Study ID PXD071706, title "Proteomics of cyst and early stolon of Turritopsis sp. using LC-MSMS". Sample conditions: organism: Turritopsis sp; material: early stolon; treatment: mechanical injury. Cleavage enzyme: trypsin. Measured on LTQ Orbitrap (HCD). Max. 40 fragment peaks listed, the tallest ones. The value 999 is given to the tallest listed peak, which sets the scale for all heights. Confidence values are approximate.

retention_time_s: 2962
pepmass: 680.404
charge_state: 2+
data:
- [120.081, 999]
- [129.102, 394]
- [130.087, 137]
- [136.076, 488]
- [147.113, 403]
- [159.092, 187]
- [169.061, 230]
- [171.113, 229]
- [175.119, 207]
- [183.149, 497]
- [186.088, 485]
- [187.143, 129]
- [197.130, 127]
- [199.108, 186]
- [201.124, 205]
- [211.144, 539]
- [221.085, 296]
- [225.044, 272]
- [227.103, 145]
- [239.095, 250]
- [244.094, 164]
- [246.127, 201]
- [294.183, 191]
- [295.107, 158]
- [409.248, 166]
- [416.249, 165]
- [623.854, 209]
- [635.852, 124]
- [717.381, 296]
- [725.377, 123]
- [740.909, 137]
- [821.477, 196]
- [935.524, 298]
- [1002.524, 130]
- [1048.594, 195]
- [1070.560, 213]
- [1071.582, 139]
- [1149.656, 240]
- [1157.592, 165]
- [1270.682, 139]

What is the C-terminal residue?
K, lysine.

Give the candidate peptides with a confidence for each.
LPTINGELIYVK
Match confidence: firm

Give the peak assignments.
129.10 → y1-18
130.09 → y1-17
136.08 → imm Y
147.11 → y1
183.15 → a2
211.14 → b2
294.18 → b3-18
409.25 → y3
623.85 → y11(2+)
725.38 → b7
821.48 → y7
935.52 → y8
1048.59 → y9
1149.66 → y10

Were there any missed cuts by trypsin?
None.